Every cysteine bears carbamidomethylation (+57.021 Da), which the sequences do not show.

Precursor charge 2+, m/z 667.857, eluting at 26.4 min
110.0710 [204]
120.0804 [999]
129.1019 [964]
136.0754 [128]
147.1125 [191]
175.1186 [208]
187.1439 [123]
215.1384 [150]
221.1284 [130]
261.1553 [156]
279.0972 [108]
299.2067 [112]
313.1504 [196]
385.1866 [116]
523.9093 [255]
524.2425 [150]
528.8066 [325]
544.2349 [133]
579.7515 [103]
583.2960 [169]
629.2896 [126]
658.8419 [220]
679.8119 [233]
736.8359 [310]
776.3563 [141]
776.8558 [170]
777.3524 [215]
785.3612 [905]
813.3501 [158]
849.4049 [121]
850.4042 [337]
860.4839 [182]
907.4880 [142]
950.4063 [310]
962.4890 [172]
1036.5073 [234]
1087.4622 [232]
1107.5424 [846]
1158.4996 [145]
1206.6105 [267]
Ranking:
  KVASVTW[+31.9898]EQVR (prob. 0.85)
  none of these (prob. 0.15)
PTMs: dioxidation on W7; Chemical formula: C58H95N17O19; Theoretical neutral mass: 1333.6990 Da; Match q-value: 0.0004; Observed mass: 1333.699 Da
Fragment annotation:
  1107.54 y9
  850.40 y6
  1206.61 y10
  1036.51 y8
  175.12 y1
  299.21 b3

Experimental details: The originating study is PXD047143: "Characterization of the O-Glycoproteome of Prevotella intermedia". In terms of species, the sample is from Prevotella intermedia ATCC 25611 = DSM 20706. Experimental condition: strain: ATCC 25611. For digestion, trypsin was used. Recorded on Orbitrap Fusion Lumos.